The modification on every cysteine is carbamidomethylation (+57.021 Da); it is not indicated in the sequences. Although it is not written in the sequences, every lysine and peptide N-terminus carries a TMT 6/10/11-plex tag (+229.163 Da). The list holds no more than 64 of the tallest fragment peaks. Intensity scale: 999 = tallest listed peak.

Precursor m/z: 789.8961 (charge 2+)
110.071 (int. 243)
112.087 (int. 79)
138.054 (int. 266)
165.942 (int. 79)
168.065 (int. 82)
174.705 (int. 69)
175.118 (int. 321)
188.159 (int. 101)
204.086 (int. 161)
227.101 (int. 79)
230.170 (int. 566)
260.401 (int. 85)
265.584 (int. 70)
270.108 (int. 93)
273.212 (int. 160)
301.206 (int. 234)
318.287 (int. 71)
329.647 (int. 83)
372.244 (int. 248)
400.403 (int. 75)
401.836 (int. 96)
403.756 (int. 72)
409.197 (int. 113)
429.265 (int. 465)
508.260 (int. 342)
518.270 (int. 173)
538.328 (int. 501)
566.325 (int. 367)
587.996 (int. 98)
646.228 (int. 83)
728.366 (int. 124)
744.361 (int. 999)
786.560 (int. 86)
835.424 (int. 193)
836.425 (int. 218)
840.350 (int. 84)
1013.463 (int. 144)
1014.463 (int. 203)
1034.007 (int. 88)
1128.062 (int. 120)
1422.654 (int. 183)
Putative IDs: {"AAGHPGDPESQQR": 0.99}
Modifications: only the fixed ones; Precursor mass error: +1.7 ppm; Explained intensity: 61%; Organism: Homo sapiens
Peak labels:
110.071 (int. 243) immonium H
112.087 (int. 79) immonium R-NH3
138.054 (int. 266) ?
165.942 (int. 79) ?
168.065 (int. 82) ?
174.705 (int. 69) ?
175.118 (int. 321) y1
188.159 (int. 101) ?
204.086 (int. 161) ?
227.101 (int. 79) int(PE)
230.170 (int. 566) tag ion
260.401 (int. 85) ?
265.584 (int. 70) ?
270.108 (int. 93) int(PGD)
273.212 (int. 160) a1
301.206 (int. 234) b1
318.287 (int. 71) ?
329.647 (int. 83) ?
372.244 (int. 248) b2
400.403 (int. 75) ?
401.836 (int. 96) ?
403.756 (int. 72) ?
409.197 (int. 113) ?
429.265 (int. 465) b3
508.260 (int. 342) ?
518.270 (int. 173) y4
538.328 (int. 501) a4
566.325 (int. 367) b4
587.996 (int. 98) ?
646.228 (int. 83) ?
728.366 (int. 124) ?
744.361 (int. 999) y6
786.560 (int. 86) ?
835.424 (int. 193) b7
836.425 (int. 218) ?
840.350 (int. 84) ?
1013.463 (int. 144) y9
1014.463 (int. 203) ?
1034.007 (int. 88) ?
1128.062 (int. 120) ?
1422.654 (int. 183) ?

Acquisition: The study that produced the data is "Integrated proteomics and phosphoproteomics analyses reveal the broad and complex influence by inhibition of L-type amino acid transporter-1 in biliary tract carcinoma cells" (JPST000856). Taxon: Homo sapiens. Sample conditions: strain: KKU-213; material: biliary tract cancer cells; extract: whole proteome. Enzymatic digestion was performed using trypsin. Note that the instrument was Q Exactive.